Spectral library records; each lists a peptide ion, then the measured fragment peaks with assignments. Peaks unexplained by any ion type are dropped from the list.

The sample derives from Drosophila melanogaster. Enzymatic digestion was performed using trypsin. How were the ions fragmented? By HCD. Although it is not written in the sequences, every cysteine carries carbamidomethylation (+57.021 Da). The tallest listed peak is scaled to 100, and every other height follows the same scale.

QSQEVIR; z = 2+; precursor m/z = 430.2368
101.072|40 = a1
175.120|100 = y1
198.088|33 = b2-H2O
199.072|19 = b2-NH3
216.099|12 = b2
288.204|77 = y2
313.686|13 = y5-H2O++
327.131|19 = b3-NH3
387.273|66 = y3
421.232|91 = prec-H2O++
456.173|15 = b4-NH3
498.306|13 = y4-H2O
516.316|76 = y4
554.258|12 = b5-H2O
627.349|35 = y5-NH3
644.376|61 = y5
731.407|35 = y6
Confidence: confident

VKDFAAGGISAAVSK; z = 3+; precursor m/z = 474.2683
120.082|30 = F immonium
129.103|31 = y1-H2O
130.087|8 = y1-NH3
131.082|9 = internal SA-CO
143.119|18 = internal GI-CO
147.114|17 = y1
159.077|12 = internal SA
171.113|5 = internal GI
216.135|7 = y2-H2O
230.115|22 = internal SAA
234.146|42 = y2
244.130|6 = internal KD
329.183|7 = internal GISA
333.215|16 = y3
334.142|8 = internal DFA
404.252|24 = y4
561.309|6 = b5
562.322|100 = y6
675.405|6 = y7
732.428|7 = y8
746.387|28 = b8
789.450|16 = y9
Confidence: confident

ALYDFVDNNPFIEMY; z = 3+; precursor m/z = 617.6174
102.056|5 = E immonium
104.054|42 = M immonium
120.082|27 = F immonium
136.076|100 = Y immonium
157.134|45 = a2
182.082|96 = y1
185.130|23 = b2
217.135|14 = internal PF-CO
243.135|13 = internal IE
245.129|16 = internal PF
313.123|16 = y2
358.214|6 = internal PFI
426.168|5 = internal YDF
487.256|14 = internal PFIE
610.290|8 = b5
709.357|5 = b6
938.433|5 = b8
1035.448|11 = b9-NH3
1052.467|13 = b9
Confidence: confident

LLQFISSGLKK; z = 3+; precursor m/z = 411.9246
101.072|15 = Q immonium
120.081|100 = F immonium
129.103|65 = y1-H2O
130.087|16 = y1-NH3
147.113|32 = y1
199.181|53 = a2
227.176|12 = b2
275.209|12 = y2
355.236|9 = b3
445.316|10 = y4
495.295|11 = y9-H2O++
532.348|18 = y5
619.383|54 = y6
732.464|23 = y7
879.534|17 = y8
Confidence: confident